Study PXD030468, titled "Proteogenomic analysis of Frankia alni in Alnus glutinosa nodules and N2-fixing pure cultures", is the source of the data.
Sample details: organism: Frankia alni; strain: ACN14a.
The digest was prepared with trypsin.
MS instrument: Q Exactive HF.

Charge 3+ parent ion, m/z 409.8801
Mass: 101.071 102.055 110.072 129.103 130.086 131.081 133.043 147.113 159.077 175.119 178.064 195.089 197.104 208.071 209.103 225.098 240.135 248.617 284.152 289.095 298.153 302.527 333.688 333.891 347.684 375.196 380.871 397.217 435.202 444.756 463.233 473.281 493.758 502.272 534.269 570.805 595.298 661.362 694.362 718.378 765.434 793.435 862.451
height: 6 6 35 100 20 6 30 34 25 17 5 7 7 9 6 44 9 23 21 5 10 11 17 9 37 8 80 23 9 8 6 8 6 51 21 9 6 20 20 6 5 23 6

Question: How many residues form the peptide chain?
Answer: 10 residues long.

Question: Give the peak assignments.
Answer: y(1) +K 147.113, y(3) +C[Carbamidomethyl]Q 435.202, y(4) +V 534.269, y(7)^2+ +RVV 444.756, y(8)^2+ +D 502.272, y(9)^2+ +H 570.805, y(9)^3+ 380.871, b(2) +SH 225.098, b(4)^2+ +DR 248.617, b(5) +V 595.298, b(5)^2+ 298.153, b(6) +V 694.362, b(6)^2+ 347.684, b(7) +V 793.435, b(7)^2+ 397.217, y(1)-H2O 129.103, y(1)-NH3 130.086, y(8)-NH3^2+ 493.758, a(2) 197.104, a(7) 765.434, int(C[Carbamidomethyl]Q) 289.095, imm. Q 101.071, imm. H 110.072, imm. C(cam) 133.043

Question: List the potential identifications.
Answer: SHDRVVVC[Carbamidomethyl]QK - 0.99